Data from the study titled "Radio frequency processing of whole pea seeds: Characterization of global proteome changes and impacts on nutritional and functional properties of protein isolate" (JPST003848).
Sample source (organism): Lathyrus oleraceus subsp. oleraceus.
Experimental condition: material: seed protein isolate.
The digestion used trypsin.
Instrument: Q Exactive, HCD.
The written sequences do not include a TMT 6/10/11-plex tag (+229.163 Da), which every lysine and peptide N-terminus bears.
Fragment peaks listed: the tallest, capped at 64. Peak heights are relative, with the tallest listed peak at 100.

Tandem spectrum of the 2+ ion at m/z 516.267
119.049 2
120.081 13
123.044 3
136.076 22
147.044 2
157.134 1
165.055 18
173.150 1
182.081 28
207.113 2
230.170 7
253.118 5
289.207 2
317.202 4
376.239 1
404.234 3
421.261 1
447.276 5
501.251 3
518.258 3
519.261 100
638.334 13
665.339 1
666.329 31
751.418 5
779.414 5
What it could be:
  SSDFLAY (near certain, 99%)
Intensity explained: 86% | Bond coverage: 6 of 6 | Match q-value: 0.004 | Observed mass: 1030.519 Da | Order not shown by the fragments: none
Peak annotations:
  120.081 immonium F
  136.076 immonium Y
  182.081 y1
  230.170 intact tag
  253.118 y2
  289.207 a1
  317.202 b1
  376.239 a2
  404.234 b2
  501.251 b3-H2O
  519.261 b3
  638.334 a4
  666.329 b4
  751.418 a5
  779.414 b5